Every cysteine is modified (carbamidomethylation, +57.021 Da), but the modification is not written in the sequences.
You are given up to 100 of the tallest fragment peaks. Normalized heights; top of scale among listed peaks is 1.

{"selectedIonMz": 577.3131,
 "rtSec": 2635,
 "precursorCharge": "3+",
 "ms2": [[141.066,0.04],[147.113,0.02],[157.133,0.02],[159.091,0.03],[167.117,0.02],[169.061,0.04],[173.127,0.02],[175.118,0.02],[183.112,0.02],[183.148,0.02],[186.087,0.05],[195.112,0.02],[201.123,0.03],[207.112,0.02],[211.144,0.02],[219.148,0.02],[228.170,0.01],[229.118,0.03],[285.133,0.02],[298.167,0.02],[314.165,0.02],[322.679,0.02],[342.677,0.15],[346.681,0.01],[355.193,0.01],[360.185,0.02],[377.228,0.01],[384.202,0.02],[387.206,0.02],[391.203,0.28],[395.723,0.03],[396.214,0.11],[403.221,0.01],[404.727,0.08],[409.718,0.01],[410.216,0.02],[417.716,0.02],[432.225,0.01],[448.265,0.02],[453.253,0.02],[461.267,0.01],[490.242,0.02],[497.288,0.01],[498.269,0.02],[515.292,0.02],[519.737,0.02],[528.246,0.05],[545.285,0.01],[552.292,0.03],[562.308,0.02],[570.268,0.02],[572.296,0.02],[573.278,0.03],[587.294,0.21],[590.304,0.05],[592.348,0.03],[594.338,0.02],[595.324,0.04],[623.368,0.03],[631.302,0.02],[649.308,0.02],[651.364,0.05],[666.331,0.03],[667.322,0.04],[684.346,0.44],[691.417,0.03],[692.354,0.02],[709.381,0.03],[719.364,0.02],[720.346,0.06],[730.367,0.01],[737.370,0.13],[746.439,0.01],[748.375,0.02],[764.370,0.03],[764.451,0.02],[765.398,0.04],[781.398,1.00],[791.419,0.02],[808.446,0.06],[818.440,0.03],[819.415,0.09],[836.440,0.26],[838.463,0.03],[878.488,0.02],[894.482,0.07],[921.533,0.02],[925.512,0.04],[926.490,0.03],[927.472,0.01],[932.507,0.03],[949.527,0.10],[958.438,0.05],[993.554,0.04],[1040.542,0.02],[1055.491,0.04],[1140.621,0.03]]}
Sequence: ANGPLHFVIPPPREW
Confidence: confident
Monoisotopic mass: 1728.9100 Da | Matched intensity: 71% | Measured neutral mass: 1728.917 Da | Peptide ends: one end was not made by the enzyme | Order not shown by the fragments: A1-N2, G3-H6, R13-W15
Fragment assignments:
imm(W): 159.091
internal PP-CO: 167.117
b2-NH3: 169.061
internal PL-CO: 183.148
b2: 186.087
internal PP: 195.112
internal PL: 211.144
internal HF: 285.133
y5++: 342.677
b7-H2O++: 360.185
internal HFV: 384.202
y6++: 391.203
b8-H2O++: 409.718
internal PPPR: 448.265
y3: 490.242
internal LHFV: 497.288
a6: 562.308
y4-NH3: 570.268
b6-H2O: 572.296
b6-NH3: 573.278
y4: 587.294
b6: 590.304
internal PLHFV: 594.338
y5-H2O: 666.331
y5-NH3: 667.322
y5: 684.346
a7: 709.381
b7-H2O: 719.364
b7-NH3: 720.346
b7: 737.370
y6-NH3: 764.370
y6: 781.398
a8: 808.446
b8-NH3: 819.415
b8: 836.440
y7: 894.482
a9: 921.533
b9-NH3: 932.507
b9: 949.527
y8: 993.554
y9: 1140.621

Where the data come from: Sample from Arabidopsis thaliana. Recorded for this sample: strain: Columbia-0; material: germinating seeds; genotype: wild type; extract: total protein, chloroform/methanol precipitation, tryptic digest. Digested with trypsin. The measurements used Q Exactive HF as the mass spectrometer and HCD for fragmentation.